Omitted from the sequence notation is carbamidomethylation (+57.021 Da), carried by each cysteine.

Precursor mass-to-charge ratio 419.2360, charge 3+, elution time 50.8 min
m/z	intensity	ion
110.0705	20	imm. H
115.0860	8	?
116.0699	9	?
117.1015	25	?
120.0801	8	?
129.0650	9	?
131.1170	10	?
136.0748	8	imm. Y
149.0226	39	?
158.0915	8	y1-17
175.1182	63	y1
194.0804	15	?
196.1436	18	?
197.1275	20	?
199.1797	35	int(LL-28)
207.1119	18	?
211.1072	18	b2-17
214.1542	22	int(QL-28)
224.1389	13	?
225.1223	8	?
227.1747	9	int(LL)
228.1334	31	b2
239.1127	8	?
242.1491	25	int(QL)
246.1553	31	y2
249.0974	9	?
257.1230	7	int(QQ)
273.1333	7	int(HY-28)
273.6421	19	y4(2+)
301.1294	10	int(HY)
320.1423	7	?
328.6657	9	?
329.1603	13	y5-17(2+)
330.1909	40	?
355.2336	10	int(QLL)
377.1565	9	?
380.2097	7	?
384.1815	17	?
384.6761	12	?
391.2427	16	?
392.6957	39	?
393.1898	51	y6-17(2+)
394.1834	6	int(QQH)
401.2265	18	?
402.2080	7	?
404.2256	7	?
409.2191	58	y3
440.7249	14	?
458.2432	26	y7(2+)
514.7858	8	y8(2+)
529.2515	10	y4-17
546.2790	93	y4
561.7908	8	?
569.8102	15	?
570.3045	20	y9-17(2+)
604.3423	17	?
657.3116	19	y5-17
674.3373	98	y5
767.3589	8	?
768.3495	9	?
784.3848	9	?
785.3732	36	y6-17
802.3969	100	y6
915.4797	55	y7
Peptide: VQLLQQHYAR
Confidence: 99%
Other contenders: none
Mods: none
Backbone bonds with an ion: 8 of 9
Residues whose order the peaks leave open: V1-Q2

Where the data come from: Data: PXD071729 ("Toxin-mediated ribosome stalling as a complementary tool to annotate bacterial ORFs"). Source organism: Mycobacterium tuberculosis H37Rv. The digesting enzyme was trypsin. Recorded on Orbitrap Eclipse.